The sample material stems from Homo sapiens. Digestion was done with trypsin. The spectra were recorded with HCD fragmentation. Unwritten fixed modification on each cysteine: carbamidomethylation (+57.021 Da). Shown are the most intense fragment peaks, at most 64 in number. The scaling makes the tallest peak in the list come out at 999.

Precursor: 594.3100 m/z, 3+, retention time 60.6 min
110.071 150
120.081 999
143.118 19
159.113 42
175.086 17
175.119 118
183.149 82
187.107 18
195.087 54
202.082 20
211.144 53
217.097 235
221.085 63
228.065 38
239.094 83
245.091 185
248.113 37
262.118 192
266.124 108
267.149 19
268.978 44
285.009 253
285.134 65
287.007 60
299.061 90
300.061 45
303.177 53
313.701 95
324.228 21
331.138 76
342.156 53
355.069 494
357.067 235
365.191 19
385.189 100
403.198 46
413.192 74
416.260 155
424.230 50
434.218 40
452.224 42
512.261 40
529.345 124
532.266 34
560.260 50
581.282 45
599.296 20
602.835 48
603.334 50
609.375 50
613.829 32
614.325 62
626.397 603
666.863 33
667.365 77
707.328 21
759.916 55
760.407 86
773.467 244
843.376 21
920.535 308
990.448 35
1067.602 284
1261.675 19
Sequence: FNSVAGHFFFPLLQR as its M+1 isotope
Assignment confidence: good, 85%
Not ruled out: something unlisted (speculative, 15%)
Modified residues: none
Molecular formula: C87H122N22O19
Theoretical neutral mass: 1778.9257 Da
Bond coverage: 12 of 14
Residues the ladder does not order: F1-N2, S3-V4
Fragment annotation: {"H immonium": 110.071, "F immonium": 120.081, "int SV-CO": 159.113, "y1": 175.119, "int PL-CO": 183.149, "int SV": 187.107, "int GH": 195.087, "int NS": 202.082, "int PL": 211.144, "b2-NH3": 245.091, "b2": 262.118, "int AGH": 266.124, "int HF": 285.134, "y2": 303.177, "y5 2+": 313.701, "int PLL": 324.228, "b3-H2O": 331.138, "int GHF": 342.156, "int VAGH": 365.191, "int AGHF": 413.192, "y3": 416.260, "y4": 529.345, "y9 2+": 602.835, "y9 2+ iso1": 603.334, "y5-NH3": 609.375, "y5": 626.397, "y11 2+": 666.863, "y11 2+ iso1": 667.365, "y13 2+": 759.916, "y6": 773.467, "b8-NH3": 843.376, "y7": 920.535, "b9-NH3": 990.448, "y8": 1067.602, "y10": 1261.675}